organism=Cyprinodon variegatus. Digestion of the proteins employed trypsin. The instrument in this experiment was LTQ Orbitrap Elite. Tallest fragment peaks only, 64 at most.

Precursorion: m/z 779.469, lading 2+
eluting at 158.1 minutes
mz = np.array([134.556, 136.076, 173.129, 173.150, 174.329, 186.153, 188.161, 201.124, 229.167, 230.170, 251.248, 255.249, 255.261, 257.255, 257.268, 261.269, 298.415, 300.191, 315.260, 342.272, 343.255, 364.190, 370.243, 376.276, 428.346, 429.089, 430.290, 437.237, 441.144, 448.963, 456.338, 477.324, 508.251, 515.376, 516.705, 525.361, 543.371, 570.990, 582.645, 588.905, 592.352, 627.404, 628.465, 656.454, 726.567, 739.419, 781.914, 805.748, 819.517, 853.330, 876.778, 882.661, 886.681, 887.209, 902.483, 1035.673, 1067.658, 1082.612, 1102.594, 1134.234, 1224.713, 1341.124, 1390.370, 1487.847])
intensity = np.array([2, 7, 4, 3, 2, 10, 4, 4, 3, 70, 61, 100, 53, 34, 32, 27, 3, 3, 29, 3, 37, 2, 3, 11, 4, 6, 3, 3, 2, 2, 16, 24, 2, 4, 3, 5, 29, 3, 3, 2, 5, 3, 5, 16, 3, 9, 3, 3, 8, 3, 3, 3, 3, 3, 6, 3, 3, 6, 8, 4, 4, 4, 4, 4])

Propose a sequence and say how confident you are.
[+229.1629]-LISLYFDTK[+229.1629]
Reliability: 99%
Alternatives: none

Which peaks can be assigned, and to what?
230.170 → cleaved tag
343.255 → b1
315.260 → a1
543.371 → b3
477.324 → y2
656.454 → b4
456.338 → b2
376.276 → y1
739.419 → y4
819.517 → b5
1102.594 → y7
136.076 → imm. Y
902.483 → y5
592.352 → y3
628.465 → a4
525.361 → b3-H2O
428.346 → a2
515.376 → a3
364.190 → int. SLY

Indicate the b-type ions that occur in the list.
b1, b2, b3, b4 and b5.

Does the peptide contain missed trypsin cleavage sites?
None present.

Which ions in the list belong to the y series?
y1, y2, y3, y4, y5 and y7.